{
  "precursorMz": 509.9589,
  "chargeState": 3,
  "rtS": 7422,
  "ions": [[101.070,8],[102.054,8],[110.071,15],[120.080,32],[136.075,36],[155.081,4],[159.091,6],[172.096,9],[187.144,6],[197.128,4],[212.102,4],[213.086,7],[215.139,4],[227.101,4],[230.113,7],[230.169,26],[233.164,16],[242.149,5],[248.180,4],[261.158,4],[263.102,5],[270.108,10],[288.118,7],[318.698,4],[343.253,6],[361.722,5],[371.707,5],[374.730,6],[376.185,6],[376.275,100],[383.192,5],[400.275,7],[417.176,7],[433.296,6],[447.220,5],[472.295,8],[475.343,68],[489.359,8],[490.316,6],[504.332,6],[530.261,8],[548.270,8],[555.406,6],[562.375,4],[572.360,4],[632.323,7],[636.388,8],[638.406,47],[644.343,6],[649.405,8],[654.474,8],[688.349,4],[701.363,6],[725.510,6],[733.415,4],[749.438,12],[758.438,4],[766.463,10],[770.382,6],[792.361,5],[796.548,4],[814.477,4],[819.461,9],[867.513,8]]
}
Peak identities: 376.275 = y1 +K(tmt), 475.343 = y2 +V, 638.406 = y3 +Y, 766.463 = y4 +Q, 867.513 = y5 +T, 261.158 = b2 +LF, 376.185 = b3 +D, 447.220 = b4 +A, 548.270 = b5 +T, 749.438 = y4-NH3, 530.261 = b5-H2O, 233.164 = a2, 187.144 = internal TL-CO, 197.128 = internal TL-H2O, 212.102 = internal TQ-H2O, 215.139 = internal TL, 230.113 = internal TQ, 263.102 = internal FD, 270.108 = internal DAT-H2O, 288.118 = internal DAT, 101.070 = imm Q, 120.080 = imm F, 136.075 = imm Y, 230.169 = whole tag
Peptide candidates:
#1 LFDATLTQYVK(tmt)	99%
Mods: a TMT 6/10/11-plex tag on K11
Monoisotopic mass: 1526.8547 Da
Error: +0.1 ppm
Matched intensity: 64%
Cleavages seen: 9 of 10
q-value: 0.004
Organism: Felis catus
Measured neutral mass: 1526.855 Da

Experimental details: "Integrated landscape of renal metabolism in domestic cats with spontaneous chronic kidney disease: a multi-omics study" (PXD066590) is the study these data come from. Origin (species): Felis catus. The peptides result from digestion with trypsin. The spectra were recorded on Orbitrap Fusion Lumos.